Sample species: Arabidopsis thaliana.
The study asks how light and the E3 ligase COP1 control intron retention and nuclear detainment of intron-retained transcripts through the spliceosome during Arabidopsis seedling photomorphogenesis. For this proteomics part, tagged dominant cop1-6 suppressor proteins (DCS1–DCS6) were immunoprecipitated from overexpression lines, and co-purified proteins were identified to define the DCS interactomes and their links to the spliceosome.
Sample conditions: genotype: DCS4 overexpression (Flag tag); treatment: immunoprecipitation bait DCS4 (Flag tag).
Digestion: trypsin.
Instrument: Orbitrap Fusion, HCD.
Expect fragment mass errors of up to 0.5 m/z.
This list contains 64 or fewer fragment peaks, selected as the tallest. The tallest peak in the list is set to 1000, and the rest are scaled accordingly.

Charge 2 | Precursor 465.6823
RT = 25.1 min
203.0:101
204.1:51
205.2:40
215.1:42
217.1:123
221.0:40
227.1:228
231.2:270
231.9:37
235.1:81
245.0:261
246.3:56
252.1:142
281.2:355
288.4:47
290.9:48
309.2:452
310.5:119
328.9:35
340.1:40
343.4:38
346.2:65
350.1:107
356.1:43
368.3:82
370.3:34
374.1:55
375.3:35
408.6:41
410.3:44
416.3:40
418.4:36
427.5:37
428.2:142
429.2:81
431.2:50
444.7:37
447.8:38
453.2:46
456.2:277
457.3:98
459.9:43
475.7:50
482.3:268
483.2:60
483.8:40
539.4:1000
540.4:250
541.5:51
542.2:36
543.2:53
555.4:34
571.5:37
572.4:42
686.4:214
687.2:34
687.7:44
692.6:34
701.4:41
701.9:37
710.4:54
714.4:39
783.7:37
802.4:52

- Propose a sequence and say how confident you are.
  EDFGGGHPD - 0.99

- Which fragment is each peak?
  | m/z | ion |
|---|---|
| 217.1 | a2 |
| 227.1 | b2-H2O |
| 231.2 | y2 |
| 368.3 | y3 |
| 431.2 | b4-H2O |
| 482.3 | y5 |
| 483.2 | y5 13C |
| 539.4 | y6 |
| 540.4 | y6 13C |
| 686.4 | y7 |